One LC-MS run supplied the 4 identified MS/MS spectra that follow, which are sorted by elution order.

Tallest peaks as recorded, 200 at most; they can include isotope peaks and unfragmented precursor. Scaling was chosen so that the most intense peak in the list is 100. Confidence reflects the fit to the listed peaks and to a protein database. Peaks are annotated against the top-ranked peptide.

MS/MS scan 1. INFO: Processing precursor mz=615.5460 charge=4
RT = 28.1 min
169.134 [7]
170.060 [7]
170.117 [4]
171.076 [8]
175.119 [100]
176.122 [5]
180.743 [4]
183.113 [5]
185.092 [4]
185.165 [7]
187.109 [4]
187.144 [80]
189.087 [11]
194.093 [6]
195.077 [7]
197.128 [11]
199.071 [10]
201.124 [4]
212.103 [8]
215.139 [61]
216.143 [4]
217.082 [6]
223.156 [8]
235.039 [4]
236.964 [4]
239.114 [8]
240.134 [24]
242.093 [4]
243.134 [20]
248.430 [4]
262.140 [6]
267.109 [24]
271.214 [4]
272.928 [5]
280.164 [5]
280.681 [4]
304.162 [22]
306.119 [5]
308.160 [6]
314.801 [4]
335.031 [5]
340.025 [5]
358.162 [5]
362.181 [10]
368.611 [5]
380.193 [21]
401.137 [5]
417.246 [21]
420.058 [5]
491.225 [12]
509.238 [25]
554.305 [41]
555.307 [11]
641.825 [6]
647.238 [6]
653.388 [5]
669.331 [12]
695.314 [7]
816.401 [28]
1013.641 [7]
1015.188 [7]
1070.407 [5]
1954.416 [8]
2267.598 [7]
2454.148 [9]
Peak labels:
- 175.12: y1 +R
- 304.16: y2 +E
- 417.25: y3 +I
- 554.31: y4 +H
- 669.33: y5 +D
- 816.40: y6 +F
- 243.13: b2 +EL
- 380.19: b3 +H
- 509.24: b4 +E
- 695.31: b5 +W
- 362.18: b3-H2O
- 491.23: b4-H2O
- 215.14: a2
- 189.09: ES-CO internal
- 199.07: ES-H2O internal
- 217.08: ES internal
- 239.11: HE-CO internal
- 267.11: HE internal
- 176.12: y1 M+1
- 216.14: a2 M+1
- 555.31: y4 M+1
Best candidate: ELHEWMQTLESEKFDHIER as its M+2 isotope (99%)
Intensity explained: 57% | Measured neutral mass: 2458.155 Da (M+2 peak) | Residues whose order the peaks leave open: E1-L2, M6-K13

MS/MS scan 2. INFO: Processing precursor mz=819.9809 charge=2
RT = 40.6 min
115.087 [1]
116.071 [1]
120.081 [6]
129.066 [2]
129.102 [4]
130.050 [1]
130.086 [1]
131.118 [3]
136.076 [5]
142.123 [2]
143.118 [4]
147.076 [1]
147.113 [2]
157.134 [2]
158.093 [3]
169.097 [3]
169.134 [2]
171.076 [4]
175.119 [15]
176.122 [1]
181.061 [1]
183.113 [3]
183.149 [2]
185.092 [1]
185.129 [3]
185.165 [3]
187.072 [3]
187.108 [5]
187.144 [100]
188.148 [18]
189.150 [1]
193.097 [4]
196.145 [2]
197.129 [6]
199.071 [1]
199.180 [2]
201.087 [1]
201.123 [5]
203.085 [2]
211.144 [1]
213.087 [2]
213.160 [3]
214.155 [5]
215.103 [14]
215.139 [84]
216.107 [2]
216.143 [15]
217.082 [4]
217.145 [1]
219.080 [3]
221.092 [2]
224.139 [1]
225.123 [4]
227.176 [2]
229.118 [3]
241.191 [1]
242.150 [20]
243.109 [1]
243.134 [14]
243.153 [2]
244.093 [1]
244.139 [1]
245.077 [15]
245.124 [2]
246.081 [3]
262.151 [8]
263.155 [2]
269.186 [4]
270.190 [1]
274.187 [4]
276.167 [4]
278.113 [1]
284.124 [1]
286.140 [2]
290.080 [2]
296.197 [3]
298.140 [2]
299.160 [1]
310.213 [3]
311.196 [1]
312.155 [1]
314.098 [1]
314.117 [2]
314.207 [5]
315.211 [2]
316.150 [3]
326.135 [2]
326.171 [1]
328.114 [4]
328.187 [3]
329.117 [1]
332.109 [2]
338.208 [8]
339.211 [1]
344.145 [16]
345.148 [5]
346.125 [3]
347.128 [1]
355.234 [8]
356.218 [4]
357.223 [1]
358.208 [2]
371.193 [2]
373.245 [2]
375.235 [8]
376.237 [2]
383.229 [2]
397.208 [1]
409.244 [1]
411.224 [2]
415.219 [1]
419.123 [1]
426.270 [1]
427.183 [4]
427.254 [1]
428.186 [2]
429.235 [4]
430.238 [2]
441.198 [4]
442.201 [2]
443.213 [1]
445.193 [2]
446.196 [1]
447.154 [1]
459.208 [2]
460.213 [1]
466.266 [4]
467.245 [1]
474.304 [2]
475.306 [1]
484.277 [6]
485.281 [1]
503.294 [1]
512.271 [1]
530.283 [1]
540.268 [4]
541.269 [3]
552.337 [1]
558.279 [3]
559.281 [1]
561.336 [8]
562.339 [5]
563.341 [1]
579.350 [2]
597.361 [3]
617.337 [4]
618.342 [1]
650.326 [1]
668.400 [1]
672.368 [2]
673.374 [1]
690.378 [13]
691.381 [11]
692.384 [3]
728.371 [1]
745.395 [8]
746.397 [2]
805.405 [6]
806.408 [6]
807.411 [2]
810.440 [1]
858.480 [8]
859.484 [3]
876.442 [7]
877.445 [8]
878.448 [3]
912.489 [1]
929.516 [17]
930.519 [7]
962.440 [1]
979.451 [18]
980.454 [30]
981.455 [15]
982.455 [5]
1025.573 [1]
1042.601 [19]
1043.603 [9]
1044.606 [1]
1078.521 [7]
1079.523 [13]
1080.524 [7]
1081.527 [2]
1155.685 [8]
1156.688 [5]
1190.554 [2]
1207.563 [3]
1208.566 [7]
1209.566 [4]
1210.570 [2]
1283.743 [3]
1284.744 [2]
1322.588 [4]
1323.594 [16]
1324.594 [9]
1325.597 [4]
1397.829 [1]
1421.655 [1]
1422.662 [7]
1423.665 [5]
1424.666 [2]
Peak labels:
- 175.12: y1 +R
- 276.17: y2 +T
- 375.24: y3 +V
- 503.29: y4 +Q
- 617.34: y5 +N
- 745.40: y6 +Q
- 858.48: y7 +L
- 929.52: y8 +A
- 1042.60: y9 +I
- 1155.69: y10 +I
- 1283.74: y11 +Q
- 243.13: b2 +Q(deam)I
- 356.22: b3 +L
- 484.28: b4 +Q
- 597.36: b5 +I
- 158.09: y1-NH3
- 357.22: y3-H2O
- 358.21: y3-NH3
- 485.28: y4-H2O
- 728.37: y6-NH3
- 912.49: y8-NH3
- 1025.57: y9-NH3
- 225.12: b2-H2O
- 338.21: b3-H2O
- 466.27: b4-H2O
- 467.25: b4-NH3
- 579.35: b5-H2O
- 215.14: a2
- 355.23: ILQ internal
- 426.27: QIIA internal
- 176.12: y1 M+1
- 216.14: a2 M+1
- 217.15: a2 M+2
- 244.14: b2 M+1
- 339.21: b3-H2O M+1
- 376.24: y3 M+1
- 618.34: y5 M+1
- 746.40: y6 M+1
- 859.48: y7 M+1
- 930.52: y8 M+1
- 1043.60: y9 M+1
- 1044.61: y9 M+2
- 1156.69: y10 M+1
- 1284.74: y11 M+1
Best candidate: Q(deam)ILQIIALQNQVTR (98%)
Intensity explained: 31% | Measured neutral mass: 1637.947 Da | Residues whose order the peaks leave open: Q1-I2

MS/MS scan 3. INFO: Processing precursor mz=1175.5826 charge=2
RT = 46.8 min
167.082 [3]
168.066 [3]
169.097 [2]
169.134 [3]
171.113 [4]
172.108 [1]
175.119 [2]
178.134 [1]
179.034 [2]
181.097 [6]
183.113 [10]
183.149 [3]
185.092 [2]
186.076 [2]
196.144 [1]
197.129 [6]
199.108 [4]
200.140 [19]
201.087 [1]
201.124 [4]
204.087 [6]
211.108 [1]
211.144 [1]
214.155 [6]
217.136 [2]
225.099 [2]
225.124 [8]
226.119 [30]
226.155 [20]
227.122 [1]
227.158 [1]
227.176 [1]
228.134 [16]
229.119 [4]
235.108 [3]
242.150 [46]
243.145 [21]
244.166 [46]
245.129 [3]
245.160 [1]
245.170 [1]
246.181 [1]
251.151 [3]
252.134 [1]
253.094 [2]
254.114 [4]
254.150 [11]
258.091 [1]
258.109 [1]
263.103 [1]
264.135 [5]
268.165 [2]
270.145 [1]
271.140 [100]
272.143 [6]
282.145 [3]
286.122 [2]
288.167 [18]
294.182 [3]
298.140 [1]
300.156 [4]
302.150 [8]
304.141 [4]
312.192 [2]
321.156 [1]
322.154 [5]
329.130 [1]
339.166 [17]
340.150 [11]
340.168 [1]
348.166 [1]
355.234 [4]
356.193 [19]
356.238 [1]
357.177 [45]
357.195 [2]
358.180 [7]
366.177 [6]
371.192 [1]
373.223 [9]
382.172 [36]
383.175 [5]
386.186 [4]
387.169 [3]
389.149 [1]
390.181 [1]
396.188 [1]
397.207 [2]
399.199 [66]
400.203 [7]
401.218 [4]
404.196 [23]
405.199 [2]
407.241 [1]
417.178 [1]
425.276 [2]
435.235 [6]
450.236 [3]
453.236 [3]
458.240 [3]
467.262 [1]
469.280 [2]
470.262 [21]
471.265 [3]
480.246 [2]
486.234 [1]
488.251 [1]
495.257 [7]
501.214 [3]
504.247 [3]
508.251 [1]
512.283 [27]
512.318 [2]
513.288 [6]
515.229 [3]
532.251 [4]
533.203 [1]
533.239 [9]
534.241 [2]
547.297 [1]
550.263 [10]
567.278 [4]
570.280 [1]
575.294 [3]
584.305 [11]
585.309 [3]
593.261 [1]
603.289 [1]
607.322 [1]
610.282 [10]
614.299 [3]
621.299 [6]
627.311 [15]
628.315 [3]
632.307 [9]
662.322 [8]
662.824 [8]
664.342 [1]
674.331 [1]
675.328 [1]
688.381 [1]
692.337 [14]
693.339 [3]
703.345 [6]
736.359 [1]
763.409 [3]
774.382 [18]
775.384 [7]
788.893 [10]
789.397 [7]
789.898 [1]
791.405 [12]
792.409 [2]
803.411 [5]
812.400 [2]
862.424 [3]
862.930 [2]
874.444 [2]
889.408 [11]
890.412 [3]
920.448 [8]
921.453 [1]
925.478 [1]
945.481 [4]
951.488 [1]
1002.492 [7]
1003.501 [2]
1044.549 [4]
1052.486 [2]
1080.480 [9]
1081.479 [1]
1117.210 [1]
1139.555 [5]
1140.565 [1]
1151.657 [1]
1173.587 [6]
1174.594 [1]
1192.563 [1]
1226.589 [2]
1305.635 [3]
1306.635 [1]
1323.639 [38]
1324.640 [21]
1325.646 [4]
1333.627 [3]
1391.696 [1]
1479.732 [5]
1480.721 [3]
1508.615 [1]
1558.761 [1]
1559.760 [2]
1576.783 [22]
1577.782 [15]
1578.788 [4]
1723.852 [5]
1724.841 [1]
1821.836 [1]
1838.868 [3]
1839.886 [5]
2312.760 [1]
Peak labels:
- 244.17: y2 +PK
- 404.20: y3 +C(cam)
- 533.24: y4 +E
- 632.31: y5 +V
- 703.35: y6 +A
- 889.41: y8 +DA
- 1002.49: y9 +L
- 1139.56: y10 +H
- 570.28: y10^2+
- 1226.59: y11 +S
- 1323.64: y12 +P
- 662.32: y12^2+
- 1479.73: y14 +GV
- 1723.85: y16 +FP
- 862.42: y16^2+
- 1838.87: y17 +D
- 271.14: b2 +(carb)-NI
- 399.20: b3 +Q
- 512.28: b4 +L
- 627.31: b5 +D
- 774.38: b6 +F
- 1576.78: b14
- 788.89: b14^2+
- 226.16: y2-H2O
- 386.19: y3-H2O
- 387.17: y3-NH3
- 515.23: y4-H2O
- 614.30: y5-H2O
- 1305.64: y12-H2O
- 1821.84: y17-NH3
- 254.11: b2-NH3
- 382.17: b3-NH3
- 495.26: b4-NH3
- 610.28: b5-NH3
- 1558.76: b14-H2O
- 1559.76: b14-NH3
- 243.15: a2
- 167.08: PS-H2O internal
- 169.13: VP-CO internal
- 171.11: AV internal
- 185.09: PS internal
- 197.13: VP internal
- 201.12: LD-CO internal
- 214.16: IQ-CO internal
- 225.10: SH internal
- 229.12: LD internal
- 235.11: DF-CO internal
- 242.15: IQ internal
- 245.13: FP internal
- 251.15: HL internal
- 254.15: PGV internal
- 258.09: C(cam)P internal
- 258.11: DAA internal
- 263.10: DF internal
- 300.16: LDA internal
- 302.15: FPG internal
- 304.14: PSH-H2O internal
- 322.15: PSH internal
- 355.23: IQL internal
- 357.18: QLD internal
- 366.18: HLD internal
- 371.19: LDAA internal
- 389.15: VEC(cam) internal
- 401.22: FPGV internal
- 417.18: DFPG internal
- 435.24: PSHL internal
- 470.26: IQLD internal
- 504.25: QLDF internal
- 550.26: PSHLD internal
- 575.29: PGVPSH internal
- 621.30: PSHLDA internal
- 227.16: y2-H2O M+1
- 245.17: y2 M+1
- 272.14: b2 M+1
- 356.24: IQL internal M+1
- 358.18: QLD internal M+1
- 383.18: b3-NH3 M+1
- 400.20: b3 M+1
- 405.20: y3 M+1
- 471.27: IQLD internal M+1
- 513.29: b4 M+1
- 534.24: y4 M+1
- 628.32: b5 M+1
- 662.82: y12^2+ M+1
- 775.38: b6 M+1
- 789.40: b14^2+ M+1
- 789.90: b14^2+ M+2
- 862.93: y16^2+ M+1
- 890.41: y8 M+1
- 1003.50: y9 M+1
- 1140.57: y10 M+1
- 1306.64: y12-H2O M+1
- 1324.64: y12 M+1
- 1325.65: y12 M+2
- 1577.78: b14 M+1
- 1578.79: b14 M+2
- 1724.84: y16 M+1
- 1839.89: y17 M+1
Best candidate: (carb)-NIQLDFPGVPSHLDAAVEC(cam)PK (85%)
Intensity explained: 71% | Measured neutral mass: 2349.151 Da | Residues whose order the peaks leave open: N1-I2, G8-V9, P20-K21

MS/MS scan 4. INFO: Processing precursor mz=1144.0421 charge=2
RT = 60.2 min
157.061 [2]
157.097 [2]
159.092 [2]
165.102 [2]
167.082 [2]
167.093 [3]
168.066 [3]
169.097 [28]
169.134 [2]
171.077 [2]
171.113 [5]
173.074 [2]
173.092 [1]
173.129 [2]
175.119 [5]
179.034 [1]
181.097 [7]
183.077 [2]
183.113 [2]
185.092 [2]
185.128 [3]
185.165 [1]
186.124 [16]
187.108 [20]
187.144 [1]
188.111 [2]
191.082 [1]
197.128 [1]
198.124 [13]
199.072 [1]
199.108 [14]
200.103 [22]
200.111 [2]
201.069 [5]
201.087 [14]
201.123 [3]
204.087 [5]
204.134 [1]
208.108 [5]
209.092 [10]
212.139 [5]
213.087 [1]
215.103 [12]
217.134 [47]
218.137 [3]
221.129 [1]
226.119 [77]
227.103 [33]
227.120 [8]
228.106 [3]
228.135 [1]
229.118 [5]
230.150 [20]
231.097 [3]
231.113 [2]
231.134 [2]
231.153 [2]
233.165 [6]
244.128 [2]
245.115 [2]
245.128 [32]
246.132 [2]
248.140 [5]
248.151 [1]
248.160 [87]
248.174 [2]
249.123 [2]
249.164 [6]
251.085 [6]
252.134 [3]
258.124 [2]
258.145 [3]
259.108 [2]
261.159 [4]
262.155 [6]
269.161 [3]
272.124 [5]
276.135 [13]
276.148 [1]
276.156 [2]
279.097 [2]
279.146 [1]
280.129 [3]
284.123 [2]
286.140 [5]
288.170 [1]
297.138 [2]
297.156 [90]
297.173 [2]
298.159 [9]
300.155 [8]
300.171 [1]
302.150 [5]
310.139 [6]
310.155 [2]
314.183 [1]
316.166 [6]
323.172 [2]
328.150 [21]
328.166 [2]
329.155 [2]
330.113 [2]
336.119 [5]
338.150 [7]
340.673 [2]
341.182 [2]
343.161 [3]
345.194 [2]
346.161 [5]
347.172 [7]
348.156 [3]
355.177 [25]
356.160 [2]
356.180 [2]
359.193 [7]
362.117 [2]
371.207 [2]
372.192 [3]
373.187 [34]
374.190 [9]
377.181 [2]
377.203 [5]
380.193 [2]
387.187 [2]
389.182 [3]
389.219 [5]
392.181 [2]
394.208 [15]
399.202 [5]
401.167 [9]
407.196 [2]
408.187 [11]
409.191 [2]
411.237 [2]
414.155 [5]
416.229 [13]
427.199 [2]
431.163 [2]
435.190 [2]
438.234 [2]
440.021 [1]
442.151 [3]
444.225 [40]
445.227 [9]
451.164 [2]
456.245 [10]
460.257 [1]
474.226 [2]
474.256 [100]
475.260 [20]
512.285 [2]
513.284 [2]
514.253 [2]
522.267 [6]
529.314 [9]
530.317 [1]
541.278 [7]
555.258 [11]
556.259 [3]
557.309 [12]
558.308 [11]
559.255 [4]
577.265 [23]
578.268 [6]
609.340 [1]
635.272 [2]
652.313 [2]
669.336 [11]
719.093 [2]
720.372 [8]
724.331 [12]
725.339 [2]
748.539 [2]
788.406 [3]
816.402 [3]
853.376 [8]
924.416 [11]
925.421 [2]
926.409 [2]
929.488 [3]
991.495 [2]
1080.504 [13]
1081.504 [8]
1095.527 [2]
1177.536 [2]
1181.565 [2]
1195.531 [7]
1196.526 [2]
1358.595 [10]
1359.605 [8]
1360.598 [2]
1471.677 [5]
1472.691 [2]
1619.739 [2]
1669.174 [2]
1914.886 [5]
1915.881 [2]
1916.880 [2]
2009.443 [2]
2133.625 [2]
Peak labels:
- 248.16: y2 +TK
- 377.20: y3 +E
- 474.26: y4 +P
- 577.27: y5 +C
- 724.33: y6 +F
- 853.38: y7 +E
- 924.42: y8 +A
- 1080.50: y10 +GV
- 1195.53: y11 +D
- 1358.60: y12 +Y
- 1471.68: y13 +I
- 1914.89: y17
- 245.13: b2 +FP
- 373.19: b3 +Q
- 541.28: b5 +PA
- 669.34: b6 +Q
- 816.40: b7 +F
- 929.49: b8 +I
- 230.15: y2-H2O
- 231.13: y2-NH3
- 359.19: y3-H2O
- 456.25: y4-H2O
- 559.26: y5-H2O
- 355.18: b3-H2O
- 356.16: b3-NH3
- 652.31: b6-NH3
- 217.13: a2
- 345.19: a3
- 513.28: a5
- 788.41: a7
- 157.10: GV internal
- 169.10: PA internal
- 171.11: VA internal
- 173.07: CP-CO internal
- 173.09: AE-CO internal
- 183.08: AE-H2O internal
- 198.12: PQ-CO internal
- 199.11: PE-CO internal
- 200.10: AQ internal
- 201.07: CP internal
- 201.09: AE internal
- 209.09: PE-H2O internal
- 213.09: ET-H2O internal
- 226.12: PQ internal
- 227.10: PE internal
- 228.14: GVA internal
- 231.10: ET internal
- 233.17: FI-CO internal
- 248.14: QF-CO internal
- 251.09: FC internal
- 261.16: FI internal
- 272.12: DGV internal
- 276.14: QF internal
- 279.10: YD internal
- 297.16: QPA internal
- 300.16: VAE internal
- 310.14: PET-H2O internal
- 323.17: PQP internal
- 328.15: PET internal
- 330.11: CPE internal
- 336.12: YDG internal
- 343.16: DGVA internal
- 347.17: AQF internal
- 348.16: AEF internal
- 389.22: QFI internal
- 392.18: IYD internal
- 394.21: PQPA internal
- 435.19: YDGV internal
- 444.23: PAQF internal
- 451.16: AEFC internal
- 460.26: AQFI internal
- 522.27: PQPAQ internal
- 557.31: PAQFI internal
- 720.37: PAQFIY internal
- 200.11: PE-CO internal M+1
- 218.14: a2 M+1
- 227.12: PQ internal M+1
- 228.11: PE internal M+1
- 246.13: b2 M+1
- 249.16: y2 M+1
- 298.16: QPA internal M+1
- 329.16: PET internal M+1
- 356.18: b3-H2O M+1
- 374.19: b3 M+1
- 445.23: PAQF internal M+1
- 475.26: y4 M+1
- 578.27: y5 M+1
- 725.34: y6 M+1
- 925.42: y8 M+1
- 1081.50: y10 M+1
- 1196.53: y11 M+1
- 1359.61: y12 M+1
- 1360.60: y12 M+2
- 1472.69: y13 M+1
- 1915.88: y17 M+1
- 1916.88: y17 M+2
Best candidate: FPQPAQFIYDGVAEFCPETK (99%)
Intensity explained: 77% | Measured neutral mass: 2286.070 Da | Residues whose order the peaks leave open: F1-P2, P4-A5, G11-V12, T19-K20

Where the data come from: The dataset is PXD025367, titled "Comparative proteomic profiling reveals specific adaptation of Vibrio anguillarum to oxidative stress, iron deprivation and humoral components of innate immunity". Sample conditions: organism: Vibrio anguillarum. Protease for the digest: trypsin. Instrument: Q Exactive (fragmentation by HCD).